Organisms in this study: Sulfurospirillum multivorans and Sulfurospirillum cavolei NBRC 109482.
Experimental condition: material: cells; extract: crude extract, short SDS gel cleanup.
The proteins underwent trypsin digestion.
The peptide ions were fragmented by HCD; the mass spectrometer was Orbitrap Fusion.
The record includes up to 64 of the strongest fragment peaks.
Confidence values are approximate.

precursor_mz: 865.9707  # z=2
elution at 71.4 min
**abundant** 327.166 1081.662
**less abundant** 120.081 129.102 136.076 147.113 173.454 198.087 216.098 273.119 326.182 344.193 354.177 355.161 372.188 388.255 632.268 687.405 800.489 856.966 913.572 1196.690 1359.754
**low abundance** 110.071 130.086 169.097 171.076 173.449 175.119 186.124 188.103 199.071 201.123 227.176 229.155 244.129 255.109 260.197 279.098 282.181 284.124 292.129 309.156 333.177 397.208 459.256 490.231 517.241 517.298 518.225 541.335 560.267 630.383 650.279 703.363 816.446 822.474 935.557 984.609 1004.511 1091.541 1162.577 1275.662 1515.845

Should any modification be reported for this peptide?
No modification to report.

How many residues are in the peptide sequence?
Its length is 17 residues.

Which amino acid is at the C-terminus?
Lysine (K).

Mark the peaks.
| m/z | ion |
|---|---|
| 1081.66 | y11+ |
| 687.41 | y7+ |
| 355.16 | b4-NH3+ |
| 136.08 | immonium Y |
| 1196.69 | y12+ |
| 1359.75 | y13+ |
| 129.10 | y1-H2O+ |
| 632.27 | b6-H2O+ |
| 216.10 | b2+ |
| 856.97 | p-H2O++ |
| 800.49 | y8+ |
| 372.19 | b4+ |
| 273.12 | b3+ |
| 354.18 | b4-H2O+ |
| 388.26 | y4+ |
| 344.19 | a4+ |
| 913.57 | y9+ |
| 198.09 | b2-H2O+ |
| 147.11 | y1+ |
| 517.30 | y5+ |
| 260.20 | y2+ |
| 541.34 | y11++ |
| 984.61 | y10+ |
| 282.18 | int. PAL |
| 255.11 | b3-H2O+ |
| 650.28 | b6+ |
| 188.10 | a2+ |
| 518.23 | b5-NH3+ |
| 244.13 | int. SGV |
| 1515.85 | y15+ |
| 130.09 | y1-NH3+ |
| 169.10 | int. PA |
| 517.24 | b5-H2O+ |
| 199.07 | b2-NH3+ |
| 630.38 | y6+ |
| 397.21 | int. DPAL |
| 284.12 | int. DPA |
| 279.10 | int. YD |
| 227.18 | int. LL |

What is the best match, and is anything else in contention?
QSGVYDPALLGLEGALK
Chance of being right: 0.99

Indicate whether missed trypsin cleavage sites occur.
No missed cleavages.

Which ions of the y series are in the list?
y1, y2, y4, y5, y6, y7, y8, y9, y10, y11, y12, y13 and y15.

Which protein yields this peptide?
Polyferredoxin (SMUL_2904, A0AA86E0M7, Sulfurospirillum multivorans), residues 165 to 181.